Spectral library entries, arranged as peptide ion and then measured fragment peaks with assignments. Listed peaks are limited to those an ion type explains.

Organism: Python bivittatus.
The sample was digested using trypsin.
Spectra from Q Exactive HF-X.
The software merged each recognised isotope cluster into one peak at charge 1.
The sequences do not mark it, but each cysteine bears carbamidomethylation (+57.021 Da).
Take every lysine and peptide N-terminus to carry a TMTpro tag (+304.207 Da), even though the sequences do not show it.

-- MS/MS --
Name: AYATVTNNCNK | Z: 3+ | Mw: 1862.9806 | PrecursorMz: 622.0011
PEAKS
- 136.076 43 = immonium Y
- 173.129 58 = int TV-28
- 201.123 54 = int TV
- 216.098 102 = int TN
- 229.093 53 = int NN
- 275.081 62 = int NC
- 305.214 327 = cleaved tag
- 330.141 43 = int TNN
- 348.256 56 = a1
- 376.251 316 = b1
- 451.320 536 = y1
- 511.320 51 = a2
- 539.315 427 = b2
- 548.337 77 = y2-17
- 565.363 522 = y2
- 582.357 57 = a3
- 610.352 703 = b3
- 683.405 73 = a4
- 693.389 803 = b4-18
- 708.367 43 = y3-17
- 711.399 1000 = b4
- 725.393 299 = y3
- 782.473 60 = a5
- 792.457 254 = b5-18
- 810.468 291 = b5
- 822.410 84 = y4-17
- 839.437 124 = y4
- 893.505 79 = b6-18
- 911.514 204 = b6
- 936.451 58 = y5-17
- 953.479 58 = y5
- 1025.557 35 = b7
- 1037.500 41 = y6-17
Match confidence: 99%

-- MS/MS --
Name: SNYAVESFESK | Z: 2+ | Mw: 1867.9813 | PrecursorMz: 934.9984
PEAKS
- 305.214 88 = cleaved tag
- 364.251 14 = a1
- 392.247 90 = b1
- 451.320 130 = y1
- 478.294 16 = a2
- 488.279 12 = b2-18
- 506.290 96 = b2
- 538.352 202 = y2
- 641.358 78 = a3
- 649.385 12 = y3-18
- 667.395 92 = y3
- 669.353 151 = b3
- 712.395 41 = a4
- 740.391 247 = b4
- 811.464 35 = a5
- 814.463 90 = y4
- 839.459 203 = b5
- 883.484 11 = y5-18
- 901.496 168 = y5
- 940.506 13 = a6
- 968.502 172 = b6
- 1012.526 26 = y6-18
- 1027.535 11 = a7
- 1030.538 170 = y6
- 1037.522 21 = b7-18
- 1055.533 82 = b7
- 1129.607 104 = y7
- 1174.606 17 = a8
- 1184.591 43 = b8-18
- 1200.644 80 = y8
- 1202.603 39 = b8
- 1303.647 11 = a9
- 1331.644 94 = b9
- 1363.709 33 = y9
- 1418.677 34 = b10
- 1477.754 37 = y10
- 1868.989 1000 = precursor
Match confidence: 99%

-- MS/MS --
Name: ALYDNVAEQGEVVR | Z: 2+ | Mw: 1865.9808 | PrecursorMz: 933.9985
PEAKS
- 175.119 490 = y1
- 257.161 75 = y2-17
- 305.214 293 = cleaved tag
- 348.256 198 = a1
- 373.256 174 = y3
- 376.251 787 = b1
- 461.341 64 = a2
- 489.335 421 = b2
- 559.319 101 = y5
- 652.399 154 = b3
- 687.378 364 = y6
- 767.426 398 = b4
- 816.421 98 = y7
- 881.469 258 = b5
- 887.458 229 = y8
- 980.537 174 = b6
- 1051.574 208 = b7
- 1083.543 92 = y10-17
- 1100.569 1000 = y10
- 1180.619 153 = b8
- 1215.595 249 = y11
Match confidence: 99%

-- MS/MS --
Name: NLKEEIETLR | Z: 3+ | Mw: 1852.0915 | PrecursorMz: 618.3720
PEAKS
- 112.087 22 = immonium R-17
- 158.092 31 = y1-17
- 175.119 234 = y1
- 288.203 53 = y2
- 305.214 61 = cleaved tag
- 389.251 84 = y3
- 419.257 42 = b1
- 532.343 31 = b2
- 611.868 76 = b5^2
- 631.377 68 = y5
- 668.411 26 = b6^2
- 760.419 34 = y6
- 889.462 32 = y7
- 964.643 28 = b3
- 1093.686 50 = b4
- 1321.764 24 = y8
- 1434.851 47 = y9
- 1464.855 71 = b7
- 1547.890 71 = b8-18
- 1565.901 29 = b8
- 1853.098 1000 = precursor
Match confidence: 99%

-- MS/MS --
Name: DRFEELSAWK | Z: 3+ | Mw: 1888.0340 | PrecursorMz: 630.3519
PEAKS
- 120.081 155 = immonium F
- 159.092 483 = immonium W
- 288.674 75 = b2^2
- 305.214 178 = cleaved tag
- 420.241 122 = b1
- 451.320 575 = y1
- 559.316 95 = b2-17
- 620.372 92 = y2-17
- 637.400 300 = y2
- 706.384 136 = b3-17
- 708.436 141 = y3
- 795.468 187 = y4
- 824.458 109 = a4
- 835.427 126 = b4-17
- 852.453 83 = b4
- 908.553 76 = y5
- 964.469 210 = b5-17
- 981.496 414 = b5
- 1094.582 178 = b6
- 1153.617 161 = a7
- 1163.603 115 = b7-18
- 1181.612 362 = b7
- 1224.654 473 = a8
- 1252.650 427 = b8
- 1410.734 264 = a9
- 1438.728 216 = b9
- 1469.805 126 = y9
- 1889.040 1000 = precursor
Match confidence: 99%

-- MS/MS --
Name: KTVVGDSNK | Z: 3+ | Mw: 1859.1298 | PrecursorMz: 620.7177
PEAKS
- 305.214 973 = cleaved tag
- 451.320 980 = y1
- 565.363 155 = y2
- 652.395 606 = y3
- 737.515 242 = b1
- 767.421 155 = y4
- 824.443 628 = y5
- 838.563 325 = b2
- 909.636 278 = a3
- 937.633 546 = b3
- 1036.701 327 = b4
- 1123.626 169 = y8
- 1208.749 347 = b6
- 1860.137 1000 = precursor
Match confidence: 99%